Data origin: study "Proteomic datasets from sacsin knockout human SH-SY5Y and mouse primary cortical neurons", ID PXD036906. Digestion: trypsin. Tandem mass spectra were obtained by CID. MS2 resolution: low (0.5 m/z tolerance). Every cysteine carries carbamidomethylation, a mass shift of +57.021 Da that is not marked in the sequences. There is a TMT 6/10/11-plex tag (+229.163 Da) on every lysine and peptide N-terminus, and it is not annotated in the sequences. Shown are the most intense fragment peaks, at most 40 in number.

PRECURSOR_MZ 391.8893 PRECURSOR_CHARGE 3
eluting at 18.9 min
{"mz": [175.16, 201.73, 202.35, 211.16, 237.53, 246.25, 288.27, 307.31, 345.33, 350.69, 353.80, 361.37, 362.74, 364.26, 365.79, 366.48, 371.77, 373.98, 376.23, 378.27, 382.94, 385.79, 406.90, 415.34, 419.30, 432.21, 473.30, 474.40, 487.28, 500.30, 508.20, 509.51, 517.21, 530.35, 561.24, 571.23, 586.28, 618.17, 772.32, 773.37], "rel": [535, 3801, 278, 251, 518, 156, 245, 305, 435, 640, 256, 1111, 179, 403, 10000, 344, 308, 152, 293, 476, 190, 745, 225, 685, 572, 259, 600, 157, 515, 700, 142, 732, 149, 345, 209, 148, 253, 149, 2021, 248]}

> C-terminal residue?
Arginine, i.e. R.

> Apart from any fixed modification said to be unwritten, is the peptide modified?
No, none to report.

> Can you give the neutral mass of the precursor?
Subtract 1.00728 from the m/z and multiply the result by 3: 1172.646 Da.

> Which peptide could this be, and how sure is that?
DQLADARR (99%)

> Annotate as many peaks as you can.
y1 +R = 175.16, y3++ +AR = 201.73, y7++ = 415.34, b1 +D = 345.33, b2 +Q = 473.30, b3 +L = 586.28, b5 +AD = 772.32, b2 isotope = 474.40, b5 isotope = 773.37